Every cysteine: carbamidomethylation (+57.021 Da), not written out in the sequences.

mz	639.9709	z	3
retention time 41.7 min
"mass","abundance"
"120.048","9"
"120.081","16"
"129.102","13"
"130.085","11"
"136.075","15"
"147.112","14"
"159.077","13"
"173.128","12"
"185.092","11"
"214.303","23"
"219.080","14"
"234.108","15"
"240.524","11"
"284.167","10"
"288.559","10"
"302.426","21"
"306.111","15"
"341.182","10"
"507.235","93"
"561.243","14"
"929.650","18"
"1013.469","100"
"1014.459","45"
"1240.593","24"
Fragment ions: 147.112 y1 +K; 284.167 y2 +H; 1013.469 y8; 507.235 y8(2+); 1240.593 y11 +GGL; 159.077 b2 +GT; 306.111 b3 +M(ox); 129.102 y1-H2O; 130.085 y1-NH3; 561.243 b6-H2O; 219.080 M(ox)A internal
Call: GTM(ox)ATTVGGLPCQAWSHK, fairly confident
Formula: C81H128N24O26S2
Explained intensity: 60%
Protein: Hepatocyte growth factor-like protein (MST1, P26927)
Species: Homo sapiens
Measured neutral mass: 1916.891 Da
Residues the ladder does not order: G1-T2, A4-V7, G8-L10, P11-S16

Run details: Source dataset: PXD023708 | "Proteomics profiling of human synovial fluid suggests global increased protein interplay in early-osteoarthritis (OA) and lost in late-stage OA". Species of origin: Homo sapiens. Proteins were subjected to digestion with trypsin. Peptides were fragmented with HCD and the spectra were recorded on Q Exactive HF-X.